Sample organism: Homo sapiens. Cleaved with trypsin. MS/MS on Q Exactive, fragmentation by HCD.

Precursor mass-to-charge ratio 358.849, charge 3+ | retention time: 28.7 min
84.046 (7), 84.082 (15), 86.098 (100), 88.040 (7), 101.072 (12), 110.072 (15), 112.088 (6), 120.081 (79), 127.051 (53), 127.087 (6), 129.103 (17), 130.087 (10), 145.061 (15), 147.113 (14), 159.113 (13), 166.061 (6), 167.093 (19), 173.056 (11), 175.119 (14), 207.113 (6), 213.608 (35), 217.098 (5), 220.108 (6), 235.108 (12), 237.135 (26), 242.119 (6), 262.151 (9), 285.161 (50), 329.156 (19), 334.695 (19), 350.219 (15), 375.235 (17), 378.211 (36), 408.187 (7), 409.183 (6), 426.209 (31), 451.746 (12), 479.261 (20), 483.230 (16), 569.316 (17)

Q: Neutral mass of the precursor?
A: 1073.525 Da, which is the difference m/z − 1.00728 multiplied by 3.

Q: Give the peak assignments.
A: y1 (175.119), y2 (262.151), y3 (375.235), y4 (569.316), y4²⁺ (285.161), y5²⁺ (334.695), y6²⁺ (378.211), y7²⁺ (451.746), b2 (173.056), a2 (145.061), int FS-CO (207.113), int FS-H2O (217.098), int FS (235.108), imm. L/I (86.098), imm. D (88.040), imm. H (110.072), imm. R-NH3 (112.088), imm. F (120.081)

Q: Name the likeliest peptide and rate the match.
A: GDFSVH(cam)ISR [90%]